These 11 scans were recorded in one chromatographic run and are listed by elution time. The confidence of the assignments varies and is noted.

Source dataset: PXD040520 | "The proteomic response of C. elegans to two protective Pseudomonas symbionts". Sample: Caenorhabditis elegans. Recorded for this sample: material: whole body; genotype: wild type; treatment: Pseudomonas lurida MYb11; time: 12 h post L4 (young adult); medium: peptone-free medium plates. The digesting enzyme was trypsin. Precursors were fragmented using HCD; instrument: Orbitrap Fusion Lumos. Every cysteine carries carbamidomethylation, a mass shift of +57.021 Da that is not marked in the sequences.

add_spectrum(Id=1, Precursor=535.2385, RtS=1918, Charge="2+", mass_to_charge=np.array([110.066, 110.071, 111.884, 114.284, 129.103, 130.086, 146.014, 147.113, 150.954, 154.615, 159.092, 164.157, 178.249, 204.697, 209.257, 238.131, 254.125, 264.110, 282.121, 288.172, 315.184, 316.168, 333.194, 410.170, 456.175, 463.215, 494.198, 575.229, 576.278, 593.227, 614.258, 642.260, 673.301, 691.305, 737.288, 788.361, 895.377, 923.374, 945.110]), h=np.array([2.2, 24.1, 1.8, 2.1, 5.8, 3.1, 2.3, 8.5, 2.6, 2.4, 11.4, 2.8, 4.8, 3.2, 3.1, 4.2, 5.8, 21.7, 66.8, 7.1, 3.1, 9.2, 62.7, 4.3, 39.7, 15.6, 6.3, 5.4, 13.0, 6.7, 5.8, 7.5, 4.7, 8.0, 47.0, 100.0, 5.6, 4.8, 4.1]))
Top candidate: SGHPDGADWK, probability 99%
Modified residues: none; Share of listed intensity explained: 87%; Residues the ladder does not order: S1-G2, G6-D8
Annotation:
110.071 → imm(H)
129.103 → y(1)-H2O+
130.086 → y(1)-NH3+
147.113 → y(1)+
159.092 → imm(W)
254.125 → a(3)+
264.110 → b(3)-H2O+
282.121 → b(3)+
315.184 → y(2)-H2O+
316.168 → y(2)-NH3+
333.194 → y(2)+
456.175 → internal-PDGAD
463.215 → y(8)++
494.198 → b(5)+
576.278 → y(5)+
673.301 → y(6)-H2O+
691.305 → y(6)+
737.288 → b(8)+
788.361 → y(7)+
895.377 → a(9)+
923.374 → b(9)+

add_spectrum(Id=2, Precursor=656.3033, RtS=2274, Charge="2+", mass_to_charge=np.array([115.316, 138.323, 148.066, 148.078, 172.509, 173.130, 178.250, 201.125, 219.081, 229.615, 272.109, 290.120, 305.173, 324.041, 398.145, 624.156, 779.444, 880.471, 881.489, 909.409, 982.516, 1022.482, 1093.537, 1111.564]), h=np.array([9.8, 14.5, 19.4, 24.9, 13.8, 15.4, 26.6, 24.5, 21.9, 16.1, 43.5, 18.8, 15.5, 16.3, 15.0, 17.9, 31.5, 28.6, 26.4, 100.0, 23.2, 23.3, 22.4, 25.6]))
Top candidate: MSAIGSGSYHSSK, probability 90%
Modified residues: none; Share of listed intensity explained: 39%; Residues the ladder does not order: M1-S2, G5-K13
Annotation:
219.081 → b(2)+
272.109 → b(3)-H2O+
290.120 → b(3)+
909.409 → y(9)+
1022.482 → y(10)+
1093.537 → y(11)+

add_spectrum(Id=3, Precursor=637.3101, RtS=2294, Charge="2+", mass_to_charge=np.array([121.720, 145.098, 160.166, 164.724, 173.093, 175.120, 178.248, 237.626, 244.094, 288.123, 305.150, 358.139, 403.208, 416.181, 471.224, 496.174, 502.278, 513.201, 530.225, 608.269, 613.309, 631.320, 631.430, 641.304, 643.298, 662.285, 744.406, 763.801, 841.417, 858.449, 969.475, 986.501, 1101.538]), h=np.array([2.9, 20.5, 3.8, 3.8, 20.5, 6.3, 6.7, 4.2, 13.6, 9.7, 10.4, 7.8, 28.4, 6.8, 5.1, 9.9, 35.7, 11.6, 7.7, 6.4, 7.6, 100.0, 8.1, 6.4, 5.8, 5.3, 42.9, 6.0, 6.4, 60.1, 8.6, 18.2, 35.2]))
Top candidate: TADQNIEVNNR, probability 99%
Modified residues: none; Share of listed intensity explained: 85%; Residues the ladder does not order: T1-A2
Annotation:
145.098 → a(2)+
173.093 → b(2)+
175.120 → y(1)+
244.094 → internal-DQ
288.123 → b(3)+
358.139 → internal-DQN
403.208 → y(3)+
416.181 → b(4)+
471.224 → internal-DQNI
502.278 → y(4)+
513.201 → b(5)-NH3+
530.225 → b(5)+
613.309 → y(5)-H2O+
631.320 → y(5)+
744.406 → y(6)+
841.417 → y(7)-NH3+
858.449 → y(7)+
969.475 → y(8)-NH3+
986.501 → y(8)+
1101.538 → y(9)+

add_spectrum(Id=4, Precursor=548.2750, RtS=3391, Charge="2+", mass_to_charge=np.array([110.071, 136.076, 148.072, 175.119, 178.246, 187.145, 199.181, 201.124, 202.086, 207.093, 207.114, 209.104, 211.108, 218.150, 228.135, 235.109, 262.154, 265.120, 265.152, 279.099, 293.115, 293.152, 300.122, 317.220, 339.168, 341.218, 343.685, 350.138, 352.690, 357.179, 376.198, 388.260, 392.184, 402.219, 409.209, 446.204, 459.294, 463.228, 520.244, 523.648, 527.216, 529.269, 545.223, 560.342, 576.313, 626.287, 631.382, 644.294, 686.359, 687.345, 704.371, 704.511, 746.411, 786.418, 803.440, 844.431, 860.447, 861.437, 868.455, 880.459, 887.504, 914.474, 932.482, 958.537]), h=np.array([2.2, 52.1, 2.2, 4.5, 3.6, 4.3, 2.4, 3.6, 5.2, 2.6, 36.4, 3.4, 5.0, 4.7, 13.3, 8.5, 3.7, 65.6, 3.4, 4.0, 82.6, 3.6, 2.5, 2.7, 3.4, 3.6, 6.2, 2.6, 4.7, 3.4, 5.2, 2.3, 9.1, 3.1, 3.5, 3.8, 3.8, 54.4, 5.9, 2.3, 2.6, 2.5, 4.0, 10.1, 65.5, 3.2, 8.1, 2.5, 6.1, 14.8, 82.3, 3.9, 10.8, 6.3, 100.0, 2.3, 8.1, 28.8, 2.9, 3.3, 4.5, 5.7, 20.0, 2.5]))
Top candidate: YEVQISNSR, probability 99%
Modified residues: none; Share of listed intensity explained: 75%; Residues the ladder does not order: none
Annotation:
136.076 → imm(Y)
175.119 → y(1)+
201.124 → internal-IS
228.135 → internal-VQ
262.154 → y(2)+
265.120 → a(2)+
293.115 → b(2)+
339.168 → internal-EVQ-H2O
341.218 → internal-VQI
343.685 → y(6)-H2O++
352.690 → y(6)++
357.179 → internal-EVQ
376.198 → y(3)+
392.184 → b(3)+
402.219 → y(7)++
446.204 → y(4)-NH3+
463.228 → y(4)+
520.244 → b(4)+
576.313 → y(5)+
686.359 → y(6)-H2O+
687.345 → y(6)-NH3+
704.371 → y(6)+
786.418 → y(7)-NH3+
803.440 → y(7)+
914.474 → y(8)-H2O+
932.482 → y(8)+

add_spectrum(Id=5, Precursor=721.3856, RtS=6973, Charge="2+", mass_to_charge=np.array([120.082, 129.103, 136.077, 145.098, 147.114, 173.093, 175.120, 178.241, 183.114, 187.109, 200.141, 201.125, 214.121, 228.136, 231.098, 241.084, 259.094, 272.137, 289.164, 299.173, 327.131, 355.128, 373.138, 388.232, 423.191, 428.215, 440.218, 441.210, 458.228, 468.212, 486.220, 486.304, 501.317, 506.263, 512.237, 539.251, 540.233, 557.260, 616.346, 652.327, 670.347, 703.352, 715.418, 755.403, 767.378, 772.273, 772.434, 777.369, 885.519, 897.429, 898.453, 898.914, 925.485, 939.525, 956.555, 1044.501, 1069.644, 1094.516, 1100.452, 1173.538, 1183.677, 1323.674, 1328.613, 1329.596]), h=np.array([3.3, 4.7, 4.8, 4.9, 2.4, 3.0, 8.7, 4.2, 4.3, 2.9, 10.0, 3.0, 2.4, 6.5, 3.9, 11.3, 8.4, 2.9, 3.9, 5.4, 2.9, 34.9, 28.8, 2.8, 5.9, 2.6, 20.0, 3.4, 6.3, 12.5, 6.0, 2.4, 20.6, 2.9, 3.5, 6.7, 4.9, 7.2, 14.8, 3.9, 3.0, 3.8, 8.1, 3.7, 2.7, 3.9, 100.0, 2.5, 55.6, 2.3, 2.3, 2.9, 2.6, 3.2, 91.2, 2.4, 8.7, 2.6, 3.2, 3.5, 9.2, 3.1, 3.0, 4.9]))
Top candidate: EENIAIGVDLVNR, probability 99%
Modified residues: none; Share of listed intensity explained: 80%; Residues the ladder does not order: none
Annotation:
175.120 → y(1)+
200.141 → internal-NI-CO
214.121 → internal-VN
228.136 → internal-NI
231.098 → a(2)+
241.084 → b(2)-H2O+
259.094 → b(2)+
272.137 → y(2)-NH3+
289.164 → y(2)+
299.173 → internal-NIA
355.128 → b(3)-H2O+
373.138 → b(3)+
388.232 → y(3)+
428.215 → internal-ENIA
458.228 → a(4)+
468.212 → b(4)-H2O+
486.220 → b(4)+
501.317 → y(4)+
539.251 → b(5)-H2O+
540.233 → b(5)-NH3+
557.260 → b(5)+
616.346 → y(5)+
652.327 → b(6)-H2O+
670.347 → b(6)+
715.418 → y(6)+
755.403 → y(7)-NH3+
772.434 → y(7)+
885.519 → y(8)+
939.525 → y(9)-NH3+
956.555 → y(9)+
1069.644 → y(10)+
1183.677 → y(11)+

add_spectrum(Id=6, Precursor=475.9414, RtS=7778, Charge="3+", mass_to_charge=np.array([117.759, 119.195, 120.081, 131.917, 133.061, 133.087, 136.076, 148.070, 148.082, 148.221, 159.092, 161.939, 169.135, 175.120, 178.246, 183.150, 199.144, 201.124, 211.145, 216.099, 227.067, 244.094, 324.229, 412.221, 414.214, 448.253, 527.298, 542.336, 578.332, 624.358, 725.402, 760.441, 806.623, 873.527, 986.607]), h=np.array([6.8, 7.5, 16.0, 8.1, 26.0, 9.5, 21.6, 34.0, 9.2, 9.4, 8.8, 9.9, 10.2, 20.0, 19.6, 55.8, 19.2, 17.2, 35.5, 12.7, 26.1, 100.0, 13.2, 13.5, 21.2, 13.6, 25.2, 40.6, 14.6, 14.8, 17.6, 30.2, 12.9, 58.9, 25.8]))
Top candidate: DQVPILYHILSK, probability 90%
Modified residues: none; Share of listed intensity explained: 64%; Residues the ladder does not order: D1-Q2, Y7-K12
Annotation:
136.076 → imm(Y)
183.150 → internal-PI-CO
201.124 → internal-LS
211.145 → internal-PI
216.099 → a(2)+
227.067 → b(2)-NH3+
244.094 → b(2)+
324.229 → internal-PIL
414.214 → internal-LYH
527.298 → internal-ILYH
542.336 → y(9)++
624.358 → internal-PILYH
760.441 → y(6)+
873.527 → y(7)+
986.607 → y(8)+

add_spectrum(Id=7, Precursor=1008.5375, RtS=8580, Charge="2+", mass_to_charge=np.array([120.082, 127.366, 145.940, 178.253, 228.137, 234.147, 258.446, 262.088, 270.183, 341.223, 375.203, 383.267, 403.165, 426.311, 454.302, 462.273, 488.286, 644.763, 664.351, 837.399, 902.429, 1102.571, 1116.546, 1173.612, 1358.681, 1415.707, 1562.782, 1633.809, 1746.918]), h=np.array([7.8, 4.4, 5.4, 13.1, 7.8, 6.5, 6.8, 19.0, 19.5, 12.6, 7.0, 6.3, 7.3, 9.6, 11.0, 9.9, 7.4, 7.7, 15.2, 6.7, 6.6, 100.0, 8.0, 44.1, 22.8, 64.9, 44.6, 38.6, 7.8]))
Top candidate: GVILAFGGQAPNNIAMSLSR, probability 90%
Modified residues: none; Share of listed intensity explained: 78%; Residues the ladder does not order: G1-I3, G8-Q9, P11-I14, A15-M16, S17-R20
Annotation:
120.082 → imm(F)
228.137 → internal-NI
270.183 → b(3)+
383.267 → b(4)+
426.311 → a(5)+
454.302 → b(5)+
462.273 → y(4)+
664.351 → y(6)+
1102.571 → y(10)+
1173.612 → y(11)+
1358.681 → y(13)+
1415.707 → y(14)+
1562.782 → y(15)+
1633.809 → y(16)+
1746.918 → y(17)+

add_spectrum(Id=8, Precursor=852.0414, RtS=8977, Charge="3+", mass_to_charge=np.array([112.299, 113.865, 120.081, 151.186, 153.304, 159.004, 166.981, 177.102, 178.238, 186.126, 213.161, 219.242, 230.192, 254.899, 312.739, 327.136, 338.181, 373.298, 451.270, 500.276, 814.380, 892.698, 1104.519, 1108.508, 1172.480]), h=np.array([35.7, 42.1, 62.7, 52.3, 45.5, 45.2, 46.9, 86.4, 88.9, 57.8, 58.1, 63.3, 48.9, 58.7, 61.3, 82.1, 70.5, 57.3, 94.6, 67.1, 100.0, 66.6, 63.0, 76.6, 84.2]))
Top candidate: LTQEAFDIMGFEDNETM[Oxidation]DLYR, probability 60%
Annotation:
120.081 → imm(F)
338.181 → y(2)+
451.270 → y(3)+
814.380 → y(6)+
1172.480 → y(9)+

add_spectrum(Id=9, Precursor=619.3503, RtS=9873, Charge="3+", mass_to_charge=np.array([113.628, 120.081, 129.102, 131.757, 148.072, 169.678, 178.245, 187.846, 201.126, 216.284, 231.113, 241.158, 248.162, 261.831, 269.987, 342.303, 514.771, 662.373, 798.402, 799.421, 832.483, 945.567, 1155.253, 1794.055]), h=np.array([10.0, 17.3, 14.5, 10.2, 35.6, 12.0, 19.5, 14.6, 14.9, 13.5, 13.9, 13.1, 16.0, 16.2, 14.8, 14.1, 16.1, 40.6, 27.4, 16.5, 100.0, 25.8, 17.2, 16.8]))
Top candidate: ATTDPLAGALLGLSDVITK, probability 90%
Modified residues: none; Share of listed intensity explained: 47%; Residues the ladder does not order: A1-A9, G12-L13, S14-I17, T18-K19
Annotation:
129.102 → y(1)-H2O+
201.126 → internal-LS
248.162 → y(2)+
662.373 → y(6)+
798.402 → b(9)+
832.483 → y(8)+
945.567 → y(9)+

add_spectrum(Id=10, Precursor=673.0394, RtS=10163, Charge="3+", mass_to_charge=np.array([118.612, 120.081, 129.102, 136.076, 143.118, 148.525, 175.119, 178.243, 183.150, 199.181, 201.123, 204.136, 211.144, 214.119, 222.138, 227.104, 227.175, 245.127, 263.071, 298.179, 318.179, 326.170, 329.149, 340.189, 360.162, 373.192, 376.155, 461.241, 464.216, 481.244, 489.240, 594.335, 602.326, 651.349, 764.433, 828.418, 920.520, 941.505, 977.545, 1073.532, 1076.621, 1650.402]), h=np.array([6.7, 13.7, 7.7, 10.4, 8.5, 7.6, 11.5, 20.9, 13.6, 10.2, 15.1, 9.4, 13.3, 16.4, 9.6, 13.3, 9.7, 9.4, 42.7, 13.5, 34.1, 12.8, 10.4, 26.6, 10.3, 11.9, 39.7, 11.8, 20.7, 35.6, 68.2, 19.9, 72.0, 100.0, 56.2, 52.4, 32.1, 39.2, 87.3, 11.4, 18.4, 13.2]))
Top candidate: DM[Oxidation]IILPELVGGVIGIYNGK, probability 99%
Modified residues: oxidation on M2; Share of listed intensity explained: 81%; Residues the ladder does not order: D1-M2, P6-E7, G11-V12, G18-K19
Annotation:
129.102 → y(1)-H2O+
136.076 → imm(Y)
183.150 → internal-LP-CO
199.181 → internal-II-CO
204.136 → y(2)+
211.144 → internal-LP
214.119 → internal-VGG
227.104 → internal-PE
227.175 → internal-II
263.071 → b(2)+
318.179 → y(3)+
340.189 → internal-LPE
376.155 → b(3)+
464.216 → y(4)-NH3+
481.244 → y(4)+
489.240 → b(4)+
594.335 → y(5)+
602.326 → b(5)+
651.349 → y(6)+
764.433 → y(7)+
828.418 → b(7)+
920.520 → y(9)+
941.505 → b(8)+
977.545 → y(10)+
1076.621 → y(11)+

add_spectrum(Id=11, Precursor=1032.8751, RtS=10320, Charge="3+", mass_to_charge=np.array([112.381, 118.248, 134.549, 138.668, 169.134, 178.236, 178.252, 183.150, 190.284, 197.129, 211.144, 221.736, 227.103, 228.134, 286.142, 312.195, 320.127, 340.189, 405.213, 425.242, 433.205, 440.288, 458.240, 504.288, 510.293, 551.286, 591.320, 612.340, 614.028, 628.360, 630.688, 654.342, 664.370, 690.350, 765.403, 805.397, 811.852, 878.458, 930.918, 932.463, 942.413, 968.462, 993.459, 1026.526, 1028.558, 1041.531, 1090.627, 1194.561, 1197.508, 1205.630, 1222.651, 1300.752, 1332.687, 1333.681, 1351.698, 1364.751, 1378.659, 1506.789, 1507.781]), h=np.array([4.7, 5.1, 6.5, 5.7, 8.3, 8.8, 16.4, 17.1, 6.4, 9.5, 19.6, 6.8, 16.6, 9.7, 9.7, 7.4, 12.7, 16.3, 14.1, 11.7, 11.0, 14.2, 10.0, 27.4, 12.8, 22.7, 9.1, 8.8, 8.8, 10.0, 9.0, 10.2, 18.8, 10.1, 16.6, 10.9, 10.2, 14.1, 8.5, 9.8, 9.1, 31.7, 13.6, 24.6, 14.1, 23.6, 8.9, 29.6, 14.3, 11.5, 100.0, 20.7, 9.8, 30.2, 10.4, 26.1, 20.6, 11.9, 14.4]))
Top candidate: FDGILGMAYPEIAVLGVQPVFNTLFEQK, probability 90%
Modified residues: none; Share of listed intensity explained: 54%; Residues the ladder does not order: F1-G3, L5-A8, P10-E11, I12-A13, V14-L15, G16-Q18, P19-V20, F21-N22, F25-K28
Annotation:
169.134 → internal-PV-CO
197.129 → internal-PV
227.103 → internal-PE
228.134 → internal-VQ
286.142 → internal-DGI
320.127 → b(3)+
340.189 → internal-PEI
405.213 → a(4)+
433.205 → b(4)+
458.240 → internal-PVFN
510.293 → internal-PEIAV
551.286 → y(4)+
664.370 → y(5)+
765.403 → y(6)+
805.397 → b(8)+
968.462 → b(9)+
1026.526 → y(8)+
1194.561 → b(11)+
1205.630 → y(10)-NH3+
1222.651 → y(10)+
1332.687 → y(24)++
1333.681 → y(11)-NH3+
1378.659 → b(13)+
1506.789 → y(13)+
1507.781 → y(13)+ 13C